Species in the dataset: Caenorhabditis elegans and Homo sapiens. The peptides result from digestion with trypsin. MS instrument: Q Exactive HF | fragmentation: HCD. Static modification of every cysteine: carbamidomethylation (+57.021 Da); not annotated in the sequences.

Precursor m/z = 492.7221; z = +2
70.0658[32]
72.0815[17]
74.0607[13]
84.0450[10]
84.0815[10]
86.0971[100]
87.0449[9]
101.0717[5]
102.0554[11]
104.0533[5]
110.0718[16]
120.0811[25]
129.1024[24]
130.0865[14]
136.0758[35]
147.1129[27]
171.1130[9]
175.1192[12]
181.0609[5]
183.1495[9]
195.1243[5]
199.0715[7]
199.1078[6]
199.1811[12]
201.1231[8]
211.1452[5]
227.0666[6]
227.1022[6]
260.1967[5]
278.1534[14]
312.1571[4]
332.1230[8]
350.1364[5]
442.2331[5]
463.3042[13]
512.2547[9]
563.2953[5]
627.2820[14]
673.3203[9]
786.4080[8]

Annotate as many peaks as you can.
147.11 is y(1) +K, 278.15 is y(2) +M, 512.25 is y(4) +SF, 627.28 is y(5) +D, 129.10 is y(1)-H2O, 130.09 is y(1)-NH3, 227.07 is b(2)-H2O, 102.06 is a(1), 332.12 is int. DSF-H2O, 350.14 is int. DSF, 84.05 is imm E-H2O, 84.08 is imm K-NH3, 86.10 is imm L/I, 104.05 is imm M, 120.08 is imm F

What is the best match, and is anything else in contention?
EDIDSFMK
Estimated confidence: fairly confident, 95%

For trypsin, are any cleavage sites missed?
None.

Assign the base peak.
The signal at m/z 86.0971 corresponds to imm L/I, namely the immonium ion of leucine or isoleucine.

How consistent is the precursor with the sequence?
Theoretical m/z = 492.7208, thus error = +2.7 ppm.